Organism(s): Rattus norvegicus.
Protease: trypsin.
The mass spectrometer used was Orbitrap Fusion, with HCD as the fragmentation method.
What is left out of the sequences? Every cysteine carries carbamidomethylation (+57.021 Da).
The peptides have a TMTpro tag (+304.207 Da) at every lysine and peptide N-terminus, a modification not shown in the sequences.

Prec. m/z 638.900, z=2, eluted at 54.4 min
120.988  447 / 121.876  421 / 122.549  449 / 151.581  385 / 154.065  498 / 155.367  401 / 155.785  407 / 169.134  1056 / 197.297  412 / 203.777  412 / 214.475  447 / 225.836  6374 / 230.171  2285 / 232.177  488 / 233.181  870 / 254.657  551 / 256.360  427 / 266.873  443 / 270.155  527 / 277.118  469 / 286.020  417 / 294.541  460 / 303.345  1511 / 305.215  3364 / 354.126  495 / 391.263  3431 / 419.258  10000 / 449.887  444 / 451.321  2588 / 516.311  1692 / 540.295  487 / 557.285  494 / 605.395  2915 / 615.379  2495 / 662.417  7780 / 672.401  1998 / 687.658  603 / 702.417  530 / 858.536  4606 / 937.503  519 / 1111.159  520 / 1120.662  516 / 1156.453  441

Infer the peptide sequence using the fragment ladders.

From precursor m/z 638.900 and charge 2+, the neutral mass comes to 1275.785 Da.

y series, C-terminal residue first, counted from water plus a proton (19.018):
y1 451.321: +432.303 = K(+304.21)
y3 605.395: +154.074 = possibly G + P (order not shown)
y4 662.417: +57.022 = G
y6 858.536: +196.119 = possibly P + V (order not shown)
From the last y ion to the intact peptide (MH+): 418.26 = N with the terminal +304.21

b ions: N-terminus first, starting mass one proton (1.007):
b1 419.258: +418.251 = N with the terminal +304.21
b2 516.311: +97.053 = P
b3 615.379: +99.068 = V
b4 672.401: +57.022 = G
Gap from the last b ion to MH+ - H2O: 586.38 = an unread stretch

These steps get as far as NPVG[gap 154.074]K, leaving the gaps open.

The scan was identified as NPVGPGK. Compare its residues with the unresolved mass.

PG weighs 154.074, for the gap of 154.074.
Total: 1275.780 Da calculated, 1275.785 Da from the precursor.

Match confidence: probable
Peak labels:
305.215 → whole tag
391.263 → a1
419.258 → b1
451.321 → y1
516.311 → b2
605.395 → y3
615.379 → b3
662.417 → y4
672.401 → b4
858.536 → y6